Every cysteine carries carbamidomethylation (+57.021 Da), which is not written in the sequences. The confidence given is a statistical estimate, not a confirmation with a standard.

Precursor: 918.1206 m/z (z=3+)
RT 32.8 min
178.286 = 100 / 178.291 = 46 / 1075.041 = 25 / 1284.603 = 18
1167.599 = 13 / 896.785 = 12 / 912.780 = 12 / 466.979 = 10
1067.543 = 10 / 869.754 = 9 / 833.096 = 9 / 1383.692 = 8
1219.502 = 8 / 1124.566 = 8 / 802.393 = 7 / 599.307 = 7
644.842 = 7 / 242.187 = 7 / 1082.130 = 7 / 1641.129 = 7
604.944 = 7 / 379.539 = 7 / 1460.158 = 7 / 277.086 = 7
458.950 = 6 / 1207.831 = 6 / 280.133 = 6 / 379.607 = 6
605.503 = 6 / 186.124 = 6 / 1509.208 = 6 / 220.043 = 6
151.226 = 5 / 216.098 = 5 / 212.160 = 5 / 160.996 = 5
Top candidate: M(ox)EAAGKPTDKPNLVCGPVQICWHK
Confidence: high
Mods: oxidation on M1
Precursor mass error: +3.8 ppm
Intensity explained: 22%
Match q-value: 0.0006
Precursor neutral mass: 2751.340 Da
Order not fixed by the main ion series: M1-E2, G5-K6, P7-V14, P17-K24
Peak annotations:
1075.041  y18++
1284.603  y10
1167.599  y20++
896.785  prec-CH4SO+++
1067.543  y8
1124.566  y9
277.086  b2

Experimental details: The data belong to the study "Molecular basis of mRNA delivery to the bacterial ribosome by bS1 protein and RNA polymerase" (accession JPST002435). Derived from Escherichia coli. Enzyme used for proteolysis: trypsin. The instrument in this experiment was Orbitrap Fusion Lumos; ions were fragmented by HCD.